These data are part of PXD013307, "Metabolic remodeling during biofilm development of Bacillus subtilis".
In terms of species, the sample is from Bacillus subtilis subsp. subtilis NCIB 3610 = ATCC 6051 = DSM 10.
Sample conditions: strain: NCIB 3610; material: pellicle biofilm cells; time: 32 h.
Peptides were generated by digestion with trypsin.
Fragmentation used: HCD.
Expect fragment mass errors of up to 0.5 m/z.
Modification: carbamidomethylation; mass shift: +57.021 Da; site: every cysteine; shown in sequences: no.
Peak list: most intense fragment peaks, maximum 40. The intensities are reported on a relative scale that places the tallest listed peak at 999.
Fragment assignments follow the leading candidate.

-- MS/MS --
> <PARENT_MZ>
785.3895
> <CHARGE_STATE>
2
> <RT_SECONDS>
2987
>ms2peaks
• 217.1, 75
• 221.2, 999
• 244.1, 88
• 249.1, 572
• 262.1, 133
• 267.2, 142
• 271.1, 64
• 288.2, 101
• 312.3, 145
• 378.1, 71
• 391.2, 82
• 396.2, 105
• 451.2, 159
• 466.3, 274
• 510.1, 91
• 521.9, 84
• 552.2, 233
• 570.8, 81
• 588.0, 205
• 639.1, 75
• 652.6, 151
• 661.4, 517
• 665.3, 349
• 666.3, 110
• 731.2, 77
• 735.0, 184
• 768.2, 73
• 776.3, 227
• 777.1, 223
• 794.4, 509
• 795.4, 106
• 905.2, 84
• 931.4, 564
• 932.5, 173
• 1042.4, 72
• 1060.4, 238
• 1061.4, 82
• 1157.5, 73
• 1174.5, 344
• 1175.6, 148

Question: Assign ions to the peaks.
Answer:
ion	m/z
y2 +LR	288.2
y3 +Y	451.2
y4 +T	552.2
y5 +L	665.3
y6 +E	794.4
y7 +H	931.4
y7(2+)	466.3
y8 +E	1060.4
y9 +N	1174.5
y9(2+)	588.0
y10(2+) +F	661.4
y11(2+) +F	735.0
b2 +TF	249.1
b3 +F	396.2
b4 +N	510.1
b5 +E	639.1
b6 +H	776.3
b7 +E	905.2
y2-17	271.1
y8-18	1042.4
y8-18(2+)	521.9
y9-17	1157.5
b3-18	378.1
a2	221.2
y5 13C	666.3
y6 13C	795.4
y7 13C	932.5
y8 13C	1061.4
y9 13C	1175.6

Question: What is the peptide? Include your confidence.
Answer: TFFNEHELTYLR
Assignment confidence: 99%

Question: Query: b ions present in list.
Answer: b2, b3, b4, b5, b6 and b7.

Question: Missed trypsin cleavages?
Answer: The peptide contains none.

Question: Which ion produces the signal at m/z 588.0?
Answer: m/z: 588.0 | Ion: y9(2+) | Description: the last 9 residues (NEHELTYLR), charge 2+

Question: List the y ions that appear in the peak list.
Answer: y2, y3, y4, y5, y6, y7, y8, y9, y10 and y11.